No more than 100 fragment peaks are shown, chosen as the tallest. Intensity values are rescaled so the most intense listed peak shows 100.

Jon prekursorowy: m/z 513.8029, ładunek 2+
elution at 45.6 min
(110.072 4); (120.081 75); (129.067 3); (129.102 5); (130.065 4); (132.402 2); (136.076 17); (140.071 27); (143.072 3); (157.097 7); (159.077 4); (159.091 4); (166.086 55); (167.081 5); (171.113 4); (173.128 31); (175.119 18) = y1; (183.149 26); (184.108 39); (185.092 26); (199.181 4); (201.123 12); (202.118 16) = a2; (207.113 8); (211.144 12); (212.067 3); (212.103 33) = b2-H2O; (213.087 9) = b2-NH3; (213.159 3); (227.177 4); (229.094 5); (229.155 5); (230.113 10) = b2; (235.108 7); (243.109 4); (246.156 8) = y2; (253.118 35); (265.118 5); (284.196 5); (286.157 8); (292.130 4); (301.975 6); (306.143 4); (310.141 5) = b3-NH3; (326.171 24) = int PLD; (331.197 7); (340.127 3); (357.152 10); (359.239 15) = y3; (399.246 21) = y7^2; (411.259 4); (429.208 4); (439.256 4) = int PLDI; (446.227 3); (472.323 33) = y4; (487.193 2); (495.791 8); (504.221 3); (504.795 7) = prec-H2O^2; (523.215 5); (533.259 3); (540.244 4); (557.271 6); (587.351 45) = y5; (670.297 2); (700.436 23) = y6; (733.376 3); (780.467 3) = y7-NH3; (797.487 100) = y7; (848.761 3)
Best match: QTPLDILAR 99%
Theoretical neutral mass: 1025.5869 Da; Error: +4.2 ppm; Measured neutral mass: 1025.591 Da; Residues whose order the peaks leave open: Q1-T2

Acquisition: For digestion, trypsin was used. Acquisition details: instrument Q Exactive, fragmentation HCD.